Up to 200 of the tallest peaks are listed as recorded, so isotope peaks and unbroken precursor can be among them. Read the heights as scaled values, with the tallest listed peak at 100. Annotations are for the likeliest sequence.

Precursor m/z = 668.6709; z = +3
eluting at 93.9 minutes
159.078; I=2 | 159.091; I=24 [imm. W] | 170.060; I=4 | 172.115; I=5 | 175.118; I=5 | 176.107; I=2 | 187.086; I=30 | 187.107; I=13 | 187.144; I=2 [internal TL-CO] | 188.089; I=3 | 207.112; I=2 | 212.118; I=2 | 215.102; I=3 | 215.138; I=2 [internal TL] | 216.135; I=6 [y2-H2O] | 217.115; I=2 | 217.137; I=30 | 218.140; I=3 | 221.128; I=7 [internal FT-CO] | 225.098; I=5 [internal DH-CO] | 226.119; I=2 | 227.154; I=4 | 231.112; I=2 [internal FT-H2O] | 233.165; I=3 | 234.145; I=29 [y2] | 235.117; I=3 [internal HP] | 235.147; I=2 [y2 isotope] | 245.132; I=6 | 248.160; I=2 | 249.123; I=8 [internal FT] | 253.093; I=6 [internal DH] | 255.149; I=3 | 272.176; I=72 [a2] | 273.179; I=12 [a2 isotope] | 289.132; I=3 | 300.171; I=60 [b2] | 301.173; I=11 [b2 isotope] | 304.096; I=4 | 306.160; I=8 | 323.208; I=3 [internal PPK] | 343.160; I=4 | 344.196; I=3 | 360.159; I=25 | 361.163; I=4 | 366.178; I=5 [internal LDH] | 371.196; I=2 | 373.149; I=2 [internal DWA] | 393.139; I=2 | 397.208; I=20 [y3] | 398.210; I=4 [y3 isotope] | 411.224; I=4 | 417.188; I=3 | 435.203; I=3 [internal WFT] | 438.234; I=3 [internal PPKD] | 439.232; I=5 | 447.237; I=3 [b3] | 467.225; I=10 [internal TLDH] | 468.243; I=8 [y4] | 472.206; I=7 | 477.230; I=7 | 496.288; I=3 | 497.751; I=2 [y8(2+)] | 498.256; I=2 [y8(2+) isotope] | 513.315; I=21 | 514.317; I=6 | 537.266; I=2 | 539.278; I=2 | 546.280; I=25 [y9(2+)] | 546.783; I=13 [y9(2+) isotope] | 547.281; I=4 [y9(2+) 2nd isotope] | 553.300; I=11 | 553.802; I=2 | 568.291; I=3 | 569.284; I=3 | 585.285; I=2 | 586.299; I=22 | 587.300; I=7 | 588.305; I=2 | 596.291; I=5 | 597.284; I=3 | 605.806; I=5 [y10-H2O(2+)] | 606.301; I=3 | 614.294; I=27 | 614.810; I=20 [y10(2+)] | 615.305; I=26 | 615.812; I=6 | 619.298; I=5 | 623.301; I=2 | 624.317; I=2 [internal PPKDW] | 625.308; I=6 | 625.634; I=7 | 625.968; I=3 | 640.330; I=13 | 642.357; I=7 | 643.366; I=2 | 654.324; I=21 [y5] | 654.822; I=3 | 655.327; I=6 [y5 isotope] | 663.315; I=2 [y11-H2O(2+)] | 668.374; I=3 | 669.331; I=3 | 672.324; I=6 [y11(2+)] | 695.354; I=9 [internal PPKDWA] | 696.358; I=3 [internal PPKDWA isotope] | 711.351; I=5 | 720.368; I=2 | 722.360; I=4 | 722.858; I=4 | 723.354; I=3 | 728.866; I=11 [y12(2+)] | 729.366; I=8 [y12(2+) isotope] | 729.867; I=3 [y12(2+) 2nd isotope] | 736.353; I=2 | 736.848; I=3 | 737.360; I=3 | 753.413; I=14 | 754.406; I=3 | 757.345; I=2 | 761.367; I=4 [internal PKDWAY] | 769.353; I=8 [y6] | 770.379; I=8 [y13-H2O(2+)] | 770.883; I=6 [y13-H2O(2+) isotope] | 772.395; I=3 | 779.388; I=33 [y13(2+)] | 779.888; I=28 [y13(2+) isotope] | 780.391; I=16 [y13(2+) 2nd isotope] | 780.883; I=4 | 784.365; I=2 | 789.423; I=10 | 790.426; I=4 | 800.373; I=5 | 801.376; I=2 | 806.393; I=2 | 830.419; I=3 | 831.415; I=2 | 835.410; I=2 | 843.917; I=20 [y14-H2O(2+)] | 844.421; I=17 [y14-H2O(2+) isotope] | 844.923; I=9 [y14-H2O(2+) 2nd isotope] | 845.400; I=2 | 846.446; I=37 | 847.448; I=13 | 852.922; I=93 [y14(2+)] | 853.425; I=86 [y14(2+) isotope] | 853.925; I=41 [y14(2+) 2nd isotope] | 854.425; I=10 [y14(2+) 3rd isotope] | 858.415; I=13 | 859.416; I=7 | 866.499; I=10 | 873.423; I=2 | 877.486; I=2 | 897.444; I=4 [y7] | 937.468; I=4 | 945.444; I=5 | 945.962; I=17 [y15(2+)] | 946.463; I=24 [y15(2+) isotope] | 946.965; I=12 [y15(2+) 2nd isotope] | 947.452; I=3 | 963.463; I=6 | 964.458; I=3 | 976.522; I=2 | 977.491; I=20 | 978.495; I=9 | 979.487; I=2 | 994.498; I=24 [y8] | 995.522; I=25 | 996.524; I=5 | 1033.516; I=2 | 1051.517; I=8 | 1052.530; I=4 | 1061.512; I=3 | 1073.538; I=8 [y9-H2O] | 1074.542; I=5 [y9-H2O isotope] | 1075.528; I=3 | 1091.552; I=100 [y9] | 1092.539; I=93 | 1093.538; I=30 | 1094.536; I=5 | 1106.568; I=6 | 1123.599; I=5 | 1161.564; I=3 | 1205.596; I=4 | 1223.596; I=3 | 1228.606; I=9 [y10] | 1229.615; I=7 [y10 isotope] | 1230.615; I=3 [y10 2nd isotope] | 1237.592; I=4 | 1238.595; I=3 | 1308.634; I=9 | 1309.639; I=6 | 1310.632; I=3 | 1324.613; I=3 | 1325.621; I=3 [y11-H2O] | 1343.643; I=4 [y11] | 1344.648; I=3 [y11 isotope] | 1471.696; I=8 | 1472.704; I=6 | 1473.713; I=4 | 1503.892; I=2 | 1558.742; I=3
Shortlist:
1) LWFTLDHPPKDWAYSK	firm
Modifications: none | Molecular formula: C98H134N22O24 | Calculated mass: 2002.9941 Da | Intensity explained: 54% | Bonds covered: 14 of 15 | Order not shown by the fragments: S15-K16

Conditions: Sample: Homo sapiens. Protease for the digest: trypsin. For these measurements the instrument was Orbitrap Fusion Lumos.